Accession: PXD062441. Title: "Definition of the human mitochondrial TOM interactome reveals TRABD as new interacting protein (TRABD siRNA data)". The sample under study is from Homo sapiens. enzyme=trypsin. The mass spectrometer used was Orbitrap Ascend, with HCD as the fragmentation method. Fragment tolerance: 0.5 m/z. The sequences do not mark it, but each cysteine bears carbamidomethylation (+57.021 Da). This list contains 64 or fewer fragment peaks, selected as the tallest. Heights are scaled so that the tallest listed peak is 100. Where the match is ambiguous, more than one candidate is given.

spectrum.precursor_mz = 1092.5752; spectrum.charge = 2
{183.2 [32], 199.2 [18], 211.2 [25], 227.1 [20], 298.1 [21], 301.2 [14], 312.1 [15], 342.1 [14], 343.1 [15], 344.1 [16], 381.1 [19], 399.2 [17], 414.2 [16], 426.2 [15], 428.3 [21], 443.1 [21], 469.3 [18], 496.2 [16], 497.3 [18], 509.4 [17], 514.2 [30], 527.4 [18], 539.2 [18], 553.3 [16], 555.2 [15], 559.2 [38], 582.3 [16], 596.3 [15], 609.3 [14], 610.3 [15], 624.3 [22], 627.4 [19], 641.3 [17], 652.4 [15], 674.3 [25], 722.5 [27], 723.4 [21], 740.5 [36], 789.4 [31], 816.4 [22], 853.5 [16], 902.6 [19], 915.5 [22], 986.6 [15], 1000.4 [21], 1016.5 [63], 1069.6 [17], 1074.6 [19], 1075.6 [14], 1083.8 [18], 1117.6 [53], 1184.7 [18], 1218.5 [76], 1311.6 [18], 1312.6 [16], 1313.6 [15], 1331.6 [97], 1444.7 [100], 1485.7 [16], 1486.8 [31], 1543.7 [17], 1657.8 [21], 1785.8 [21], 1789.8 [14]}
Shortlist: {"ILATGANVILTTGGIDDMCLK(+8.01)": "99%"}
Monoisotopic mass: 2183.1421 Da
Backbone bonds with an ion: 14 of 20
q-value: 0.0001
Precursor neutral mass: 2183.136 Da
Order not fixed by the main ion series: G5-A6, G13-I15, C19-K21
Identified fragments: 199.2 a_2, 227.1 b_2, 298.1 b_3, 381.1 b_4-H2O, 399.2 b_4, 428.3 y_3, 509.4 b_6-H2O, 527.4 b_6, 559.2 y_4, 624.3 b_7-NH3, 641.3 b_7, 674.3 y_5, 722.5 b_8-H2O, 740.5 b_8, 789.4 y_6, 853.5 b_9, 1016.5 y_9, 1083.8 parent-H2O 2+, 1117.6 y_10, 1218.5 y_11, 1331.6 y_12, 1444.7 y_13, 1543.7 y_14, 1657.8 y_15, 1785.8 y_17